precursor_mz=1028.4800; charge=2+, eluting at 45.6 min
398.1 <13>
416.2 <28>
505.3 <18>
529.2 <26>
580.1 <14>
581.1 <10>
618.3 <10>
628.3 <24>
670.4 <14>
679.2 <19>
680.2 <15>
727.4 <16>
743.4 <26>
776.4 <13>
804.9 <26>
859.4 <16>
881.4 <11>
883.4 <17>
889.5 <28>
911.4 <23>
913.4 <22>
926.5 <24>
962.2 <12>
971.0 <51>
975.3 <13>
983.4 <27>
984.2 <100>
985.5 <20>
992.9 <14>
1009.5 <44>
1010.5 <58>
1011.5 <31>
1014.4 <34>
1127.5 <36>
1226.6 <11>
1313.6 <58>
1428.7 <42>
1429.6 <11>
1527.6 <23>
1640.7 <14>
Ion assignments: y7 776.4, y8 +H 913.4, y9 +T 1014.4, y10 +I 1127.5, y11 +V 1226.6, y12 +S 1313.6, y13 +D 1428.7, y14 +V 1527.6, y15 +L 1640.7, y16^2 +H 889.5, y17^2 +Y 971.0, b3 +DYH 416.2, b4 +L 529.2, b5 +V 628.3, b6 +D 743.4, b14^2 804.9, b16^2 +NE 926.5, b17^2 +D 984.2, b3-18 398.1, b8-18 911.4, y13 M+1 1429.6
Suggested sequence: DYHLVDSVITHRGDNEDA [confident]
Mods: none | Matched intensity: 63% | Bond coverage: 14 of 17 | Protein match: ATP-dependent Clp protease proteolytic subunit (clpP, A0A1E7YVN8) | Neutral mass: 2054.945 Da | Residues the ladder does not order: R12-D14, N15-E16

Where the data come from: Sample origin: Acidithiobacillus caldus. Reference proteome of the acidophilic sulfur-oxidising bacterium Acidithiobacillus caldus grown axenically in continuous culture, part of a biomining project studying planktonic and biofilm cells of single and mixed acidophile cultures on chalcopyrite. Recorded for this sample: strain: DSM 8584; genome: GCF_000175575.2; setting: axenic continuous culture, 38 °C; medium: Mackintosh basal salt medium with 5 mM potassium tetrathionate, pH 2.0. Protease: trypsin. Spectra from LTQ Orbitrap Elite, fragmentation method CID. Expect fragment mass errors of up to 0.5 m/z.